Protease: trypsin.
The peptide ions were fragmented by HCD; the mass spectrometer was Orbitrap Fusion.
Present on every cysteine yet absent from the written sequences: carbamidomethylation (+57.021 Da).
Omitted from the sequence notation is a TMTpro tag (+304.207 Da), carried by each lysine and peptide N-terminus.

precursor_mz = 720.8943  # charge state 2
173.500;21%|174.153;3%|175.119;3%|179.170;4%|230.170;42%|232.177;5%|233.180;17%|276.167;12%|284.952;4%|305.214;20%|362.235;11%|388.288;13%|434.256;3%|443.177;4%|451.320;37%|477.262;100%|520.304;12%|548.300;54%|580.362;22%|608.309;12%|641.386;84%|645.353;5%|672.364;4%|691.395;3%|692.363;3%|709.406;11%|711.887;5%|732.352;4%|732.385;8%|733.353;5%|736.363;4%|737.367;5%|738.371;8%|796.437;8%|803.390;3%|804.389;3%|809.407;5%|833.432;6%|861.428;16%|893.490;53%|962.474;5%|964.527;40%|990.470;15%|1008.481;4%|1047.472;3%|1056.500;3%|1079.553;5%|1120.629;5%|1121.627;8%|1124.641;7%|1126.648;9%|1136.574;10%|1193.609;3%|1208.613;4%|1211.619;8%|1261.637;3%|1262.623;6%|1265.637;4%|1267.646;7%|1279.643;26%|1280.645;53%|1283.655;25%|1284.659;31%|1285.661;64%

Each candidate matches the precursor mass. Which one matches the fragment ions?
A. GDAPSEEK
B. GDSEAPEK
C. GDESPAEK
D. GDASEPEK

A - GDAPSEEK.

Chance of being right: 99%
Fragment assignments:
y(1) 451.32
y(2) 580.36
y(3) 709.41
y(4) 796.44
y(5) 893.49
y(6) 964.53
y(7) 1079.55
b(1) 362.24
b(2) 477.26
b(3) 548.30
b(4) 645.35
b(5) 732.39
b(6) 861.43
b(7) 990.47
y(3)-H2O 691.40
a(3) 520.30
a(6) 833.43
a(7) 962.47
parent-H2O(2+) 711.89
int. PSEE 443.18
tag ion 305.21